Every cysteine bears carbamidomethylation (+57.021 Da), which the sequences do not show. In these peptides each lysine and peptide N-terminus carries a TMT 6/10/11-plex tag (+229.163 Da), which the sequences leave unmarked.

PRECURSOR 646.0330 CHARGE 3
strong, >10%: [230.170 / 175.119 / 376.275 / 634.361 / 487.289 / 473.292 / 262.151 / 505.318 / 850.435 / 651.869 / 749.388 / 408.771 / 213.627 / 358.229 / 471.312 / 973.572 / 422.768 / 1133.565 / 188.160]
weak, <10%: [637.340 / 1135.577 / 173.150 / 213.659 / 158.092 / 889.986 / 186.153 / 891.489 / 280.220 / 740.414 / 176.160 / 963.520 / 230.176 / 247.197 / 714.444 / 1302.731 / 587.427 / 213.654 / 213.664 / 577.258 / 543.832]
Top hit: KQEELTDEEK [very high, 99%]
Chemical formula: C75[13C]12H145N16[15N]3O29; Calculated mass: 1935.0769 Da; Error: +0.1 ppm; Explained intensity: 50%; Backbone bonds with an ion: 8 of 9; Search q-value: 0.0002
Identified fragments: 376.28 y(1) | 505.32 y(2) | 634.36 y(3) | 749.39 y(4) | 850.44 y(5) | 963.52 y(6) | 587.43 b(1) | 422.77 b(3)²⁺ | 973.57 b(4) | 487.29 b(4)²⁺ | 543.83 b(5)²⁺ | 1302.73 b(7) | 651.87 b(7)²⁺ | 230.17 tag ion

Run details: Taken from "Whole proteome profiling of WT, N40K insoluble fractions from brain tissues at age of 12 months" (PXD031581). Species: Mus musculus. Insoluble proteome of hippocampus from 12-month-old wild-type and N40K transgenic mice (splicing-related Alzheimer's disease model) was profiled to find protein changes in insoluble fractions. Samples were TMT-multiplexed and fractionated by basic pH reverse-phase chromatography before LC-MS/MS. Sample details: run type: fraction series; material: hippocampus; time: 12 months of age; extract: RIPA-insoluble fraction (8 M urea, 2% SDS); tmt mix: wild type and N40K transgenic; fraction: 28. The sample was digested using trypsin. The fragmentation method was HCD, and the measurements were made on Q Exactive HF.